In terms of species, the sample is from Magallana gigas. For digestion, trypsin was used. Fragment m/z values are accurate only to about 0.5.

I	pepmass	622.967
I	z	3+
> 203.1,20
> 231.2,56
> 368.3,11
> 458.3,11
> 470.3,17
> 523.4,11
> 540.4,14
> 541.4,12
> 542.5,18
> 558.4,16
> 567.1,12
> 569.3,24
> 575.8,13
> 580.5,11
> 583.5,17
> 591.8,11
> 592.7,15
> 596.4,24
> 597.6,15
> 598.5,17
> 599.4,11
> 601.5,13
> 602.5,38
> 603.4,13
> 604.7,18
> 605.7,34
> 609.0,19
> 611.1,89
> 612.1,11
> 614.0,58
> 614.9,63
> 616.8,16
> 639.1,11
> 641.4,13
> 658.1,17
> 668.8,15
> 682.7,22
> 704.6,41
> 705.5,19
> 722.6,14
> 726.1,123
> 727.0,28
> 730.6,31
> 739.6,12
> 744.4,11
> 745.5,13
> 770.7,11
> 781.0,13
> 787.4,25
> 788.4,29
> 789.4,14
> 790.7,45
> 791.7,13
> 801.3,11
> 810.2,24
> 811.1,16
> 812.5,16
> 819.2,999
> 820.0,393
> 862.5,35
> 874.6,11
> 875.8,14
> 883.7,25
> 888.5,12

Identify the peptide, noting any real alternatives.
TEGESNVYTVGFIGEHK 99%

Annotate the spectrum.
y6: 730.6
y7: 787.4
y12^2: 682.7
y13^2: 726.1
y14^2: 790.7
y15^2: 819.2
y16^2: 883.7
b2: 231.2
b11^2: 569.3
b8-H2O: 862.5
a2: 203.1

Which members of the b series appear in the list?
b2 and b11.

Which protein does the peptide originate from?
Uncharacterized protein (CGI_10028468, K1S2Y0), residues 327 to 343 (other genes whose proteins hold it: 1).

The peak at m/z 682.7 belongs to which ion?
Ion: y12^2. m/z: 682.7. Corresponds to the last 12 residues (NVYTVGFIGEHK), charge 2+.